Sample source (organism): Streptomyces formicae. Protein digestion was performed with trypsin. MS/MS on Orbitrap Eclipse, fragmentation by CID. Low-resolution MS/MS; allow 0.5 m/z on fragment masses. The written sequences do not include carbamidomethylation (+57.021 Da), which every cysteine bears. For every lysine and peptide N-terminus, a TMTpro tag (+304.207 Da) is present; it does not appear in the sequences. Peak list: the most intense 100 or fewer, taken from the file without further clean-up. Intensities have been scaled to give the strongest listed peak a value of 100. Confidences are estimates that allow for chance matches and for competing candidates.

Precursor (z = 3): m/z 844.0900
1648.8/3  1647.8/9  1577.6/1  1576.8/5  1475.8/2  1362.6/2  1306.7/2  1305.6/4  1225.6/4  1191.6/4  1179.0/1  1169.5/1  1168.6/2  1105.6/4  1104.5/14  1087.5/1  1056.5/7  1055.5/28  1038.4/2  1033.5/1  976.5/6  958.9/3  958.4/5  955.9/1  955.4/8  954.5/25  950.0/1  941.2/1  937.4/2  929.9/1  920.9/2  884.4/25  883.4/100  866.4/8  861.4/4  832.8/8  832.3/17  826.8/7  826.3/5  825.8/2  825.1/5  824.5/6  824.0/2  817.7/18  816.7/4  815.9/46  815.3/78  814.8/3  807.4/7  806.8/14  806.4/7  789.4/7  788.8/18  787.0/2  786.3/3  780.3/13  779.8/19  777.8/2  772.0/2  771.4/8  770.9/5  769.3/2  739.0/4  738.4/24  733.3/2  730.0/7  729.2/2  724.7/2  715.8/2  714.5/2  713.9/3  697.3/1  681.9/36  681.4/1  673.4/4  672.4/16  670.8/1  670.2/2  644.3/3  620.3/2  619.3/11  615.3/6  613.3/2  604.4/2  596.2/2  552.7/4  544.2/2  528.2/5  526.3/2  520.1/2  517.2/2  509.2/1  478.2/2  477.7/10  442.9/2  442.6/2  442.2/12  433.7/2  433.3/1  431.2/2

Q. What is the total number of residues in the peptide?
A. Length: 23 residues.

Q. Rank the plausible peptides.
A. GSAVNQDGASNGLTAPNGPSQQR
Certainty: 0.99

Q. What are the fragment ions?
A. 615.3 (y5), 672.4 (y6), 786.3 (y7), 883.4 (y8), 442.2 (y8²⁺), 954.5 (y9), 477.7 (y9²⁺), 1055.5 (y10), 528.2 (y10²⁺), 1168.6 (y11), 1225.6 (y12), 613.3 (y12²⁺), 713.9 (y14²⁺), 777.8 (y16²⁺), 619.3 (b4), 733.3 (b5), 861.4 (b6), 976.5 (b7), 1033.5 (b8), 1104.5 (b9), 1191.6 (b10), 1305.6 (b11), 1362.6 (b12), 681.9 (b12²⁺), 1475.8 (b13), 738.4 (b13²⁺), 1576.8 (b14), 788.8 (b14²⁺), 1647.8 (b15), 824.5 (b15²⁺), 866.4 (y8-NH3), 1038.4 (y10-NH3), 644.3 (b11-H2O²⁺), 779.8 (b14-H2O²⁺), 815.3 (b15-H2O²⁺), 620.3 (b4 13C), 673.4 (y6 13C), 884.4 (y8 13C), 955.4 (y9 13C), 1056.5 (y10 13C), 1169.5 (y11 13C), 1306.7 (b11 13C), 1577.6 (b14 13C), 1648.8 (b15 13C)

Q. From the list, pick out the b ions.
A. b4, b5, b6, b7, b8, b9, b10, b11, b12, b13, b14 and b15.